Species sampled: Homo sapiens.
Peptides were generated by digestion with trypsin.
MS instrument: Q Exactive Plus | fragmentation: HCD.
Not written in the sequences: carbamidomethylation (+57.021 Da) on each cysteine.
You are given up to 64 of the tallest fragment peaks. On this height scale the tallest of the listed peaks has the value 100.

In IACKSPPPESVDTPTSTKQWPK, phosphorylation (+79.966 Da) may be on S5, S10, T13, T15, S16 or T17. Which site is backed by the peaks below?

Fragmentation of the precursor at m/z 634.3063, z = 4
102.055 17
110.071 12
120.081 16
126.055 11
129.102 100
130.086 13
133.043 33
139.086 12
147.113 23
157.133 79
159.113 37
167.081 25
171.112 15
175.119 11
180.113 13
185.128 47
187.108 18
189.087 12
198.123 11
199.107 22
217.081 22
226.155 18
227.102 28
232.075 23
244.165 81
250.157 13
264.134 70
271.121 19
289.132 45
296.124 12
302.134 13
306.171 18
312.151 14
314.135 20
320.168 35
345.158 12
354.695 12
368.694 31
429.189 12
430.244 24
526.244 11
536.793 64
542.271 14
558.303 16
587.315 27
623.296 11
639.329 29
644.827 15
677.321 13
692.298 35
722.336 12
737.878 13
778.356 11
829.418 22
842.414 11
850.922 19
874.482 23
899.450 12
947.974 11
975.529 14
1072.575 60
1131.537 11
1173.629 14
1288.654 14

Placement on S5 fits y13(2+) at 737.878, y15(2+) at 850.922 and y16(2+) at 899.450; placement on S10 does not. The site that agrees with y10(2+) at 587.315, y11(2+) at 644.827 and y15(2+) at 850.922 is S5 and not T13. The observation of y9(2+) at 536.793, y10(2+) at 587.315 and y9 at 1072.575 is consistent with S5 and inconsistent with T15. With the modification at S5, the peptide reads IACKS[Phospho]PPPESVDTPTSTKQWPK.

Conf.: 99%
Fragment annotation: 102.055 [immonium E], 129.102 [y1-H2O], 130.086 [y1-NH3], 133.043 [immonium C(cam)], 147.113 [y1], 157.133 [a2], 159.113 [int SV-CO], 171.112 [int TP-CO], 185.128 [b2], 187.108 [int SV], 189.087 [int TS], 199.107 [int TP], 217.081 [int ES], 226.155 [y2-H2O], 227.102 [int PE], 232.075 [int AC], 244.165 [y2], 289.132 [int CK], 296.124 [int PES-H2O], 302.134 [int SVD], 314.135 [int PES], 320.168 [b6-H3PO4(2+)], 345.158 [b3], 368.694 [b7-H3PO4(2+)], 430.244 [y3], 536.793 [y9(2+)], 542.271 [b5-H3PO4], 558.303 [y4], 587.315 [y10(2+)], 639.329 [b6-H3PO4], 644.827 [y11(2+)], 737.878 [y13(2+)], 842.414 [y15-NH3(2+)], 850.922 [y15(2+)], 874.482 [y7], 899.450 [y16(2+)], 947.974 [y17(2+)], 975.529 [y8], 1072.575 [y9], 1173.629 [y10], 1288.654 [y11]